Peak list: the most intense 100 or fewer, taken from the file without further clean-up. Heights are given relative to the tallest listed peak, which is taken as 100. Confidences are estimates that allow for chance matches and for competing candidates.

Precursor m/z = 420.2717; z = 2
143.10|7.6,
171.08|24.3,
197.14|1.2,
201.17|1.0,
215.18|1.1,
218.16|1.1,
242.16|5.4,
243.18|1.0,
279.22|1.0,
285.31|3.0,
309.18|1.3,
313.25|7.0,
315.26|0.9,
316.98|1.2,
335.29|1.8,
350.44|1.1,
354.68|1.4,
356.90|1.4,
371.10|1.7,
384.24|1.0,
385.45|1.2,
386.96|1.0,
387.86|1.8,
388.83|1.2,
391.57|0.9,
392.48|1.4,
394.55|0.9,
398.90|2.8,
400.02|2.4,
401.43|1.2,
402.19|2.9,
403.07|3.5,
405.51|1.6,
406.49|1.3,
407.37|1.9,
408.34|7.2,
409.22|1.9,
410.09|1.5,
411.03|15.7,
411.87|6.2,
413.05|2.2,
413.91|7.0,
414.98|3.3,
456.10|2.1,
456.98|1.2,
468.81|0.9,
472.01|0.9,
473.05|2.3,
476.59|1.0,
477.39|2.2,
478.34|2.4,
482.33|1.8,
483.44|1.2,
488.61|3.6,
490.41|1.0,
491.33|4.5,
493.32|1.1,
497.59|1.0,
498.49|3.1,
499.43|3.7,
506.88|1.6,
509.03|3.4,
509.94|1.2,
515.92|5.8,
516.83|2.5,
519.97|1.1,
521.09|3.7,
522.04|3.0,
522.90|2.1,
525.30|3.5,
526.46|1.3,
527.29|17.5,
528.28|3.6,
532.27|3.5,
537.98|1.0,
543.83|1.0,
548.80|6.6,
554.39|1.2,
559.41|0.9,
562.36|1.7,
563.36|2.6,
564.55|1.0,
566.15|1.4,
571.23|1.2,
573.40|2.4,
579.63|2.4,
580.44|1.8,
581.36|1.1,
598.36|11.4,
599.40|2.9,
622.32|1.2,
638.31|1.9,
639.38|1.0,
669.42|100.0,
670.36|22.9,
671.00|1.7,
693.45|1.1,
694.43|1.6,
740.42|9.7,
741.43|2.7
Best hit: VAAAPLVAK (confident)
Modifications: none | Precursor mass error: +1.4 ppm | Share of listed intensity explained: 56% | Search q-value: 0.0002 | Order taken from the database: P5-K9
Labelled peaks:
669.42	y7
171.08	b2
670.36	y7 iso1
527.29	y5
411.03	prec-H2O++
598.36	y6
740.42	y8
143.10	a2
313.25	b4
242.16	b3
528.28	y5 iso1
599.40	y6 iso1
741.43	y8 iso1

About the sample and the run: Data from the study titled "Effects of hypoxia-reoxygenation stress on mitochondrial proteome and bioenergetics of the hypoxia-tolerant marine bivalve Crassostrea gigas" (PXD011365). Taxon: Magallana gigas. Enzymatic digestion was performed using trypsin. MS2 resolution: low (0.5 m/z tolerance).